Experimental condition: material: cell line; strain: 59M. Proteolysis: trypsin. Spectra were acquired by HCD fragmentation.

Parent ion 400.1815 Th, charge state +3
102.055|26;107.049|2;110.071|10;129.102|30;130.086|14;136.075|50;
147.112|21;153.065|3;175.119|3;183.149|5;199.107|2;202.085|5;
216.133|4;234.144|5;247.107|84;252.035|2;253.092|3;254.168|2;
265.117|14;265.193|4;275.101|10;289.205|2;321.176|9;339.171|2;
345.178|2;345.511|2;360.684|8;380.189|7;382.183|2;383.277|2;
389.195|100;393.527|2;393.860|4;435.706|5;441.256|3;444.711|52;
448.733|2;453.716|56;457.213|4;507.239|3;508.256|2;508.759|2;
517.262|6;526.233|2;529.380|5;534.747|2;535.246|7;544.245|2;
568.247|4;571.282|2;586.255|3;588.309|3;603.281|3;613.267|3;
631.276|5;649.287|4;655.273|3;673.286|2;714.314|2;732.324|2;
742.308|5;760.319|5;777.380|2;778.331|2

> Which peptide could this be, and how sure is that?
1. EYEGGRGESSK | secure

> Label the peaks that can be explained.
- y8++, 389.20
- y9++, 453.72
- y9-H2O++, 444.71
- Y immonium, 136.08
- y1-H2O, 129.10
- a1, 102.06
- y1, 147.11
- y1-NH3, 130.09
- a2, 265.12
- b2-H2O, 275.10
- y3, 321.18
- y7++, 360.68
- y10++, 535.25
- y8-H2O++, 380.19
- y2, 234.14
- y2-H2O, 216.13
- y5, 507.24
- y8, 777.38